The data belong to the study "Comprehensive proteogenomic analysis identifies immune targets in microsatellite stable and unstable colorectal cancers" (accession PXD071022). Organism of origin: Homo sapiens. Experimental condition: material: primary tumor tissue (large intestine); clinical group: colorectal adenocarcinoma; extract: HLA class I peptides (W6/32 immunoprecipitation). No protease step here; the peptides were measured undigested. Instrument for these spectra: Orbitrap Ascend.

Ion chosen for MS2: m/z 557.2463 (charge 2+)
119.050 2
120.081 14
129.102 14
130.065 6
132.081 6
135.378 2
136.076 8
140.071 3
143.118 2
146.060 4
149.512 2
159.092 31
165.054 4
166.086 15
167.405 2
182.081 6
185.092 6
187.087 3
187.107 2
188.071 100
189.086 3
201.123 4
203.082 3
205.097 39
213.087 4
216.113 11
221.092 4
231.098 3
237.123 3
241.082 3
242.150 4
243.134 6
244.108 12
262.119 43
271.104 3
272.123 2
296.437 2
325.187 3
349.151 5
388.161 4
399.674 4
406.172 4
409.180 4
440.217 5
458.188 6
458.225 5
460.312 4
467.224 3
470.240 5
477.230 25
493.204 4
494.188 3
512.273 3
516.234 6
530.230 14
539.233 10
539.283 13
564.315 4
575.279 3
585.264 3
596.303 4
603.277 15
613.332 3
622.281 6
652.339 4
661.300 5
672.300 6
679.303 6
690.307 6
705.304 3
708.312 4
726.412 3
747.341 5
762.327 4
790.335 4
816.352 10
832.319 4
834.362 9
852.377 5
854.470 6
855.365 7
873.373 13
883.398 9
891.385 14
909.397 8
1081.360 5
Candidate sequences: {"ETKFDSGSGW": "very high, 99%"}
Modifications: none; Chemical formula: C49H68N12O18; Monoisotopic mass: 1112.4775 Da; Intensity explained: 34%; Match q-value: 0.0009; Protein match: Methionine-R-sulfoxide reductase B3 (MSRB3, Q8IXL7); Location: 97-106; Residues whose order the peaks leave open: E1-T2, K3-D5
Fragment ions: 120.081 = imm(F); 159.092 = imm(W); 187.087 = y(1)-H2O; 205.097 = y(1); 213.087 = b(2)-H2O; 231.098 = b(2); 244.108 = y(2)-H2O; 262.119 = y(2); 349.151 = y(3); 388.161 = y(4)-H2O; 406.172 = y(4); 493.204 = y(5); 603.277 = b(5)-H2O; 690.307 = b(6)-H2O; 834.362 = b(8)-H2O; 852.377 = b(8); 883.398 = y(8); 891.385 = b(9)-H2O; 909.397 = b(9)